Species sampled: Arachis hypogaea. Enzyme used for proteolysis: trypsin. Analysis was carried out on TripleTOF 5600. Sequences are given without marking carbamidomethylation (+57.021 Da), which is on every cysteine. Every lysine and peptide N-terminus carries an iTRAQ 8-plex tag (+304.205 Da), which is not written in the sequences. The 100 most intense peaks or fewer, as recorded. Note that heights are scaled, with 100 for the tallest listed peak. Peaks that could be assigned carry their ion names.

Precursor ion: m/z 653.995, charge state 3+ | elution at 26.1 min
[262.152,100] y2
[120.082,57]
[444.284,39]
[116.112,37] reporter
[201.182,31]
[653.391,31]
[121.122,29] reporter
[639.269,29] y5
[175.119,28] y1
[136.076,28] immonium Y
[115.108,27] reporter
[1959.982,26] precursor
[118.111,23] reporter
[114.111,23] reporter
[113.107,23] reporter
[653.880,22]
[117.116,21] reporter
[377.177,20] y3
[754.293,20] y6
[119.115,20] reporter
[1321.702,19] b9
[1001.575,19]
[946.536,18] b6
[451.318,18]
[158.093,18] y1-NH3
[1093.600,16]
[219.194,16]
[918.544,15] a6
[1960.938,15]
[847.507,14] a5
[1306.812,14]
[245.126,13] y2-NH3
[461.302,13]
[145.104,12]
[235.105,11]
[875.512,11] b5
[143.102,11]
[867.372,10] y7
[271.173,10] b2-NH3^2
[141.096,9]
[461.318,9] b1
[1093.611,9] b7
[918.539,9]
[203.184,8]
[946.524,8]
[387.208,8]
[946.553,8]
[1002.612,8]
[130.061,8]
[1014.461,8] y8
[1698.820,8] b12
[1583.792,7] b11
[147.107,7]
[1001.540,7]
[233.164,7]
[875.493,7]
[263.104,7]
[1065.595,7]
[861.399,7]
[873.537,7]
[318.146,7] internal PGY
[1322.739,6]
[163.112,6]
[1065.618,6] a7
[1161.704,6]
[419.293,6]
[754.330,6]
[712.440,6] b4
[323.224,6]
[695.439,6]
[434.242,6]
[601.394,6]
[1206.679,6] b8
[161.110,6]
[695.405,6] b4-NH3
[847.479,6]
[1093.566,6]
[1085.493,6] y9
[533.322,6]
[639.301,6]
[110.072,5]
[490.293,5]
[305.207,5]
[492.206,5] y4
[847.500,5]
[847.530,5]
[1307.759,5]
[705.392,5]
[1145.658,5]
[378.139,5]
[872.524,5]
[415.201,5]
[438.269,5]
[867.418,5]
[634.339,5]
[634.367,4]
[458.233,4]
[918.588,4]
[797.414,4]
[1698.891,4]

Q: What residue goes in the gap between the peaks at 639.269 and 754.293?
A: Peak-to-peak difference 115.024; matches aspartate (D), residue mass 115.027.

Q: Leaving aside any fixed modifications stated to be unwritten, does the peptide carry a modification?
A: Negative.

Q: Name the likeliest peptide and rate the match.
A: RPPGYAFIDFDDSR
Estimated confidence: 99%
Could also be: n/a